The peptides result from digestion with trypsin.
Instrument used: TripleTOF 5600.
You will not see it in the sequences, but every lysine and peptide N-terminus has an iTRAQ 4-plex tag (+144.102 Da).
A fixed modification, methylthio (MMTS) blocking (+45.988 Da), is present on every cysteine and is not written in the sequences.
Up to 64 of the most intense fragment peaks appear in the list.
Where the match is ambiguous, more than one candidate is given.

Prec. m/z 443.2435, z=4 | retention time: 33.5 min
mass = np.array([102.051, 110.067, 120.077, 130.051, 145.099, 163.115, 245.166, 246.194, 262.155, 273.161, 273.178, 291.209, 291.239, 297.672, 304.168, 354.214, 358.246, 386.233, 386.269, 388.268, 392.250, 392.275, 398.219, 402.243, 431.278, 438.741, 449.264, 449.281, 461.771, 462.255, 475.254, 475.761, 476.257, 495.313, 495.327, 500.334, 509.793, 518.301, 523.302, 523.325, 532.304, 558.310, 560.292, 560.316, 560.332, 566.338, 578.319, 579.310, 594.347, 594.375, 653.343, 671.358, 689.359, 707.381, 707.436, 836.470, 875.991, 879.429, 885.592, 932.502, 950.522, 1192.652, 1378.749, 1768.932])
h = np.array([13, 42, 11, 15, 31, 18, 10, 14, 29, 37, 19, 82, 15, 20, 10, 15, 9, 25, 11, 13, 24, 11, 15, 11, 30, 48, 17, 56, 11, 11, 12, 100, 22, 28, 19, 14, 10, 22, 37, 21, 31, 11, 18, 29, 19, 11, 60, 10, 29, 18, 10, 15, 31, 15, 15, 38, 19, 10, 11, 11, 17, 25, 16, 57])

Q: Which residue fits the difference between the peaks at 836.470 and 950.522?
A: The gap is 114.052, which matches asparagine (N), residue mass 114.043.

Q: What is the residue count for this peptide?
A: It contains 13 residues.

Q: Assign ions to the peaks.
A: {"449.281": "y(3) +GTK", "578.319": "y(4) +E", "707.381": "y(5) +E", "523.302": "b(3) +QIH", "262.155": "b(3)++", "594.347": "b(4) +A", "297.672": "b(4)++", "707.436": "b(5) +L", "354.214": "b(5)++", "836.470": "b(6) +E", "950.522": "b(7) +N", "475.761": "b(7)++", "532.304": "b(8)++ +I", "1192.652": "b(9) +E", "431.278": "y(3)-H2O", "560.316": "y(4)-H2O", "689.359": "y(5)-H2O", "932.502": "b(7)-H2O", "495.313": "a(3)", "438.741": "precursor-H2O++++"}

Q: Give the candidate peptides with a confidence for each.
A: QIHALENIEEGTK
Reliability: very high

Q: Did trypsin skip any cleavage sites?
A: There are none.

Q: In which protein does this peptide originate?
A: Cellulose synthase A catalytic subunit 5 [UDP-forming] (CESA5, Q8L778), residues 680 to 692 (shared; other genes: 2).

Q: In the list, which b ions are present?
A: b3, b4, b5, b6, b7, b8 and b9.

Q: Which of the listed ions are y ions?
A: y3, y4 and y5.